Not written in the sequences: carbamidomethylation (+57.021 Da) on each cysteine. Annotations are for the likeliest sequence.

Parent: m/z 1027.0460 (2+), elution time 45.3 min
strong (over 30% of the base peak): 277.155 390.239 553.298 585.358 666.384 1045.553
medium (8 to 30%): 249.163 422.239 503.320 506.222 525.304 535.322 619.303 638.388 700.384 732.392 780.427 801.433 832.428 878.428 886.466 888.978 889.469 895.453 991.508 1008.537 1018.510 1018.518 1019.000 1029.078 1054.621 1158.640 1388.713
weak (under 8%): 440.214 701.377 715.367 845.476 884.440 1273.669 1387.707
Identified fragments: 1045.553 = y9+; 585.358 = y5+; 390.239 = b3+; 553.298 = b4+; 277.155 = b2+; 666.384 = b5+; 895.453 = b7+; 1008.537 = b8+; 700.384 = y6+; 638.388 = a5+; 525.304 = a4+; 506.222 = internal YLND; 1158.640 = y10+; 832.428 = y14++; 991.508 = b8-NH3+; 888.978 = y15++; 878.428 = b7-NH3+; 503.320 = internal LIYL; 1388.713 = y12+ M+1; 780.427 = b6+; 801.433 = y7+; 1273.669 = y11+; 1387.707 = y12+; 440.214 = internal NDLP
Likeliest peptide: YLIYLNDLPFTDPDILK
Match probability: 99%
Mods: none | Formula: C99H149N19O28 | Error: -2.2 ppm | Bonds covered: 10 of 16 | Neutral mass: 2052.077 Da | Residues whose order the peaks leave open: Y1-L2, P9-F10, P13-K17

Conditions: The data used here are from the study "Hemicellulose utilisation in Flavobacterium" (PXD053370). Sample organism: Flavobacterium sp. F52. Sample conditions: strain: DSM2064 (UW101); material: whole cells; medium: minimal A medium with glucose. Protease used: trypsin. MS used: Orbitrap Fusion.